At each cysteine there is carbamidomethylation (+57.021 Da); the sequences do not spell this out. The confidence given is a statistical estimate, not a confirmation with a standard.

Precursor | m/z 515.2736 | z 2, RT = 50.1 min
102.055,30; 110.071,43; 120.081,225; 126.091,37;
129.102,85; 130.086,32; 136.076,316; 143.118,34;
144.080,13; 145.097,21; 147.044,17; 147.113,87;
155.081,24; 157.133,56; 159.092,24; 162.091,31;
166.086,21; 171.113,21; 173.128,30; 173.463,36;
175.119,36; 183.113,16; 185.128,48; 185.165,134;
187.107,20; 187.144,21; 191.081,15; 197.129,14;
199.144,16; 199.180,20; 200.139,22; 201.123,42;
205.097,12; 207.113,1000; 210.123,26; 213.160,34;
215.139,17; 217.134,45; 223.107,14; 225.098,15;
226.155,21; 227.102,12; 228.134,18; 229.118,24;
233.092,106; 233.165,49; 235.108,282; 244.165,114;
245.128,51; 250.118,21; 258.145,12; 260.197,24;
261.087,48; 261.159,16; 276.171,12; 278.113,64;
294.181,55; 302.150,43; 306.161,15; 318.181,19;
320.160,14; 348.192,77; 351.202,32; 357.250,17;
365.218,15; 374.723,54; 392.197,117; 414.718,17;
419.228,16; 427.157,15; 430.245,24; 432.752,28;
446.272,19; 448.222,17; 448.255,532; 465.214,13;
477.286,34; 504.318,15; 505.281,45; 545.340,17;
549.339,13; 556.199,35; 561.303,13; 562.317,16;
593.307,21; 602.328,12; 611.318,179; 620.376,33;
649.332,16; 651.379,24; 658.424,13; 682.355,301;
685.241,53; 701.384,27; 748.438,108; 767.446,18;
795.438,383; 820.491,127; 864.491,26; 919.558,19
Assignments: 147.113 (y1), 294.181 (y2), 351.202 (y3), 448.255 (y4), 611.318 (y5), 306.161 (y5^2), 682.355 (y6), 795.438 (y7), 235.108 (b2), 348.192 (b3), 419.228 (b4), 129.102 (y1-18), 130.086 (y1-17), 276.171 (y2-18), 430.245 (y4-18), 207.113 (a2), 155.081 (internal-PG), 157.133 (internal-LA-28), 185.128 (internal-LA), 205.097 (internal-GF), 233.165 (internal-FL-28), 261.159 (internal-FL), 302.150 (internal-PGF), 465.214 (internal-YPGF), 120.081 (imm. F), 136.076 (imm. Y)
Rank 1: SFLAYPGFK 99%
Mods: none
Elemental formula: C52H72N10O12
Precursor mass error: -0.5 ppm
Cleavages seen: 7 of 8
Observed mass: 1028.533 Da
Stretches of unproven order: S1-F2

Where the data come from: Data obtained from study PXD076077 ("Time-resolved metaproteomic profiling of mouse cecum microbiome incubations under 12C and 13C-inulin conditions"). Mouse cecal microbial communities were incubated anaerobically in diluted medium with inulin, either unlabeled or uniformly 13C-labeled, to trace substrate assimilation into proteins by proteomic stable isotope probing. Samples were taken over a 24-hour time course (0–24 h) with biological replicates and analysed by label-free metaproteomics. enzyme=trypsin. Peptides were fragmented with HCD and the spectra were recorded on Orbitrap Fusion.